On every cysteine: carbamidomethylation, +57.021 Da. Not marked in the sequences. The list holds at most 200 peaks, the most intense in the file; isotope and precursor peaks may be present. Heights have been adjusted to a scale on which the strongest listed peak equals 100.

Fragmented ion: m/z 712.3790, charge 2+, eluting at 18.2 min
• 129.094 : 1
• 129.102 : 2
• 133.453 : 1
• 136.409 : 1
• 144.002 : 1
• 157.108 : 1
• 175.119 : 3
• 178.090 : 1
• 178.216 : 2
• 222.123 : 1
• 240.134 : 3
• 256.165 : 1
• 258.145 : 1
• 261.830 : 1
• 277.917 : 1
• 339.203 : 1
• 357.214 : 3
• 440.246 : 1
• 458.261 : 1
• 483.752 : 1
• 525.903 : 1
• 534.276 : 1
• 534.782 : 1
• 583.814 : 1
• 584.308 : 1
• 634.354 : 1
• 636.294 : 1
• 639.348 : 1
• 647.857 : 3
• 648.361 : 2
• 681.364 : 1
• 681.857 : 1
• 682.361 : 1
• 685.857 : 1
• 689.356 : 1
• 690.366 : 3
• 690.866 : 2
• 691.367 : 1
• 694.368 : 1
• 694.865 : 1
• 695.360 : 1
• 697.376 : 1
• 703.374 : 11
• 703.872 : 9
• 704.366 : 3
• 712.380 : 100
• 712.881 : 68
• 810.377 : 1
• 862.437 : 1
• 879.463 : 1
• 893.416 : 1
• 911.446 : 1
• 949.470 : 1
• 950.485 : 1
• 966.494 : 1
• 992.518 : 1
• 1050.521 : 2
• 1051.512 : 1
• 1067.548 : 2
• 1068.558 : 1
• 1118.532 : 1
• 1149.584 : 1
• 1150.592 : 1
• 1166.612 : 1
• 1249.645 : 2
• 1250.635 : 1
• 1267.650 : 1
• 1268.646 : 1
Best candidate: EKVTSGSTTTTRR
Confidence: high, 99%
Error: +0.5 ppm
Matched intensity: 89%
Backbone bonds with an ion: 6 of 12
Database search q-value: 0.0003
Measured neutral mass: 1422.743 Da
Matched peaks:
y1-18	157.108
y1	175.119
b2-18	240.134
b2	258.145
b3-18	339.203
b3	357.214
b4-18	440.246
b4	458.261
y9^2+	483.752
y10^2+	534.276
y10^2+ 13C	534.782
y11^2+	583.814
b6-18	584.308
y12-17^2+	639.348
y12^2+	647.857
y12^2+ 13C	648.361
precursor-18^2+	703.374
precursor-18^2+ 13C	703.872
precursor^2+	712.380
precursor^2+ 13C	712.881
y8-17	862.437
y8	879.463
y9-17	949.470
y9	966.494
y10-17	1050.521
y10	1067.548
y10 13C	1068.558
y11-17	1149.584
y11-17 13C	1150.592
y11	1166.612
b12	1249.645

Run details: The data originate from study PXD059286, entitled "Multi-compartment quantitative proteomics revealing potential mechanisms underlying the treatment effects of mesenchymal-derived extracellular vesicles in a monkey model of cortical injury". Derived from Macaca mulatta. Sample details: material: depleted plasma; health: cortical injury of primary motor cortex; time: 14 days after injury (before second infusion). Enzymatic digestion was performed using trypsin. The peptide ions were fragmented by HCD; the mass spectrometer was Orbitrap Fusion Lumos.